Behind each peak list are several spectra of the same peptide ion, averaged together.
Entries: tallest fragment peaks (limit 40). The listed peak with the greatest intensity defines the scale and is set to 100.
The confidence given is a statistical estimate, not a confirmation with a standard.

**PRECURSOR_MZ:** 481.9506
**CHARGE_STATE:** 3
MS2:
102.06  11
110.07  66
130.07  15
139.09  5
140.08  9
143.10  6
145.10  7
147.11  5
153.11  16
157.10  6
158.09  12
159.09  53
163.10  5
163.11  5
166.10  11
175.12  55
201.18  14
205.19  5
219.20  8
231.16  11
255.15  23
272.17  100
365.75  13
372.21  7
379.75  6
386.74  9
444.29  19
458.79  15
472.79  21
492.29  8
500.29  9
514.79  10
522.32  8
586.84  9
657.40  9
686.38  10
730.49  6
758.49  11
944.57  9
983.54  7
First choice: [iTRAQ8plex]-RPSLWVEPR (prob. 0.99)
Calculated monoisotopic mass: 1442.8301 Da; Share of listed intensity explained: 55%; Backbone bonds with an ion: 6 of 8; Source protein: Glucans biosynthesis protein D (mdoD, P40120)
Annotation:
102.06	E immonium
158.09	y1-NH3+
159.09	W immonium
175.12	y1+
231.16	b1++
255.15	y2-NH3+
272.17	y2+
379.75	b4++
472.79	b5++
500.29	y4+
522.32	b6++
586.84	b7++
730.49	a4+
758.49	b4+
944.57	b5+
983.54	y8+

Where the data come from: Origin (species): Escherichia coli. Peptides were fragmented with HCD.